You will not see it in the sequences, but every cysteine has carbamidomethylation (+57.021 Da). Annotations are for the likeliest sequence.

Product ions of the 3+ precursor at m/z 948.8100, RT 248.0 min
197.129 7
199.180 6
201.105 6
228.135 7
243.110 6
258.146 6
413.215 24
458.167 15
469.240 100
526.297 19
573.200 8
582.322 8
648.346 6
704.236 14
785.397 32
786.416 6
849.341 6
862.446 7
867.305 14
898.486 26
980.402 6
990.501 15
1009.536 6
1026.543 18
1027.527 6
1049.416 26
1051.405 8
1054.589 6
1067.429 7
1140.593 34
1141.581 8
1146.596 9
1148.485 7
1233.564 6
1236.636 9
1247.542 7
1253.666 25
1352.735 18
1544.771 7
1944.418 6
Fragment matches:
413.22 → y3 +HEK
526.30 → y4 +L
785.40 → y6 +CV
898.49 → y7 +L
1026.54 → y8 +Q
1140.59 → y9 +N
1253.67 → y10 +L
1352.74 → y11 +V
258.15 → y2-H2O
1236.64 → y10-NH3
573.20 → PCAED internal
Peptide: (+42.01)-KRMPCAEDYLSVVLNQLCVLHEK
ID confidence: 90%
Molecular formula: C123H202N34O37S3 | Calculated monoisotopic mass: 2843.4132 Da | Mass error: -1.8 ppm | Matched intensity: 39% | Bond coverage: 8 of 22 | Source protein: Albumin (ALB, P02768) | Taxon: Homo sapiens | Neutral mass: 2843.408 Da

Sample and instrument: The biological source of the sample is Homo sapiens. Peptide fragmentation: HCD.